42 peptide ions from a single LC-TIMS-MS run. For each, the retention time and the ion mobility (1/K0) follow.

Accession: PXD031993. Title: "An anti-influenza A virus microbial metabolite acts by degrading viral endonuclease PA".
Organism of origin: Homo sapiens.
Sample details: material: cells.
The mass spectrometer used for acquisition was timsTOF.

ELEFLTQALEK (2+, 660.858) RT 69.7 min; 1/K0 = 0.961
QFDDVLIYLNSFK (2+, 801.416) RT 86.5 min; 1/K0 = 1.060
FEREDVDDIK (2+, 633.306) RT 18.7 min; 1/K0 = 0.964
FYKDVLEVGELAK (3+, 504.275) RT 53.1 min; 1/K0 = 0.853
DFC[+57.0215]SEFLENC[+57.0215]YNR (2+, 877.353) RT 61.8 min; 1/K0 = 1.072
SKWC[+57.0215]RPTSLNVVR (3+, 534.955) RT 25.3 min; 1/K0 = 0.817
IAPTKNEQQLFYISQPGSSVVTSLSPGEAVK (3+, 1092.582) RT 67.4 min; 1/K0 = 1.192
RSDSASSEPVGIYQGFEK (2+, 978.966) RT 38.7 min; 1/K0 = 1.139
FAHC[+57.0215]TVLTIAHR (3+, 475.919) RT 25.9 min; 1/K0 = 0.797
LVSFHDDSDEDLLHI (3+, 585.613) RT 64.9 min; 1/K0 = 0.861
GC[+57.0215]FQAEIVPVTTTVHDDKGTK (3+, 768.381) RT 40.0 min; 1/K0 = 0.947
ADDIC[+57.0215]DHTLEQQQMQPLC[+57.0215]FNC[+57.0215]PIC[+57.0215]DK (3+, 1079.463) RT 58.3 min; 1/K0 = 1.065
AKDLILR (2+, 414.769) RT 18.0 min; 1/K0 = 0.791
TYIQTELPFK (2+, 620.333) RT 55.7 min; 1/K0 = 0.937
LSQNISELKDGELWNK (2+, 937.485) RT 46.7 min; 1/K0 = 1.207
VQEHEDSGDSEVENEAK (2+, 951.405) RT 8.0 min; 1/K0 = 1.118
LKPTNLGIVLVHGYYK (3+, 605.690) RT 52.1 min; 1/K0 = 0.940
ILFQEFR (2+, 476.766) RT 52.8 min; 1/K0 = 0.813
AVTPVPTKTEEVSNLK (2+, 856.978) RT 27.7 min; 1/K0 = 1.089
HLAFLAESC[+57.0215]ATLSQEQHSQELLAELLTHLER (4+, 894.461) RT 85.3 min; 1/K0 = 1.149
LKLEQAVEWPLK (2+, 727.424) RT 59.0 min; 1/K0 = 1.037
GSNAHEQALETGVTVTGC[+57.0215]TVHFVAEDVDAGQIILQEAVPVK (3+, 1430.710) RT 84.6 min; 1/K0 = 1.325
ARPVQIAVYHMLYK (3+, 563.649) RT 46.5 min; 1/K0 = 0.865
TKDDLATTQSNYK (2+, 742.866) RT 10.0 min; 1/K0 = 1.022
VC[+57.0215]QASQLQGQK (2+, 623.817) RT 8.9 min; 1/K0 = 0.950
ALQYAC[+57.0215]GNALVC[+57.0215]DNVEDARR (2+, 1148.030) RT 39.4 min; 1/K0 = 1.262
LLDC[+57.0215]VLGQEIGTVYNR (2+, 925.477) RT 69.1 min; 1/K0 = 1.146
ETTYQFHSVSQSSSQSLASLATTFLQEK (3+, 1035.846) RT 80.5 min; 1/K0 = 1.259
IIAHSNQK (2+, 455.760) RT 6.3 min; 1/K0 = 0.839
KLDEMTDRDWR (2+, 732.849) RT 21.9 min; 1/K0 = 1.004
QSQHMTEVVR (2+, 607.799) RT 9.5 min; 1/K0 = 0.955
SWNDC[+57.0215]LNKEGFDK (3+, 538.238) RT 34.3 min; 1/K0 = 0.796
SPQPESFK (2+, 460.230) RT 12.9 min; 1/K0 = 0.797
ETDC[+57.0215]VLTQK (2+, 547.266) RT 14.7 min; 1/K0 = 0.883
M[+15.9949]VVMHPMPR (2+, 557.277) RT 16.7 min; 1/K0 = 0.890
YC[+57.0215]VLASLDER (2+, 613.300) RT 48.0 min; 1/K0 = 0.933
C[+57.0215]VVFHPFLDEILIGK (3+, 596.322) RT 81.0 min; 1/K0 = 0.866
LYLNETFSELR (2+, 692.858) RT 61.1 min; 1/K0 = 0.990
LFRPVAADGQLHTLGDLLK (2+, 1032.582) RT 64.5 min; 1/K0 = 1.225
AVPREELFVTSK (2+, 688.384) RT 32.6 min; 1/K0 = 0.980
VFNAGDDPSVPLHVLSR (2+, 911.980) RT 54.5 min; 1/K0 = 1.147
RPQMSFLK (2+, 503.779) RT 26.6 min; 1/K0 = 0.867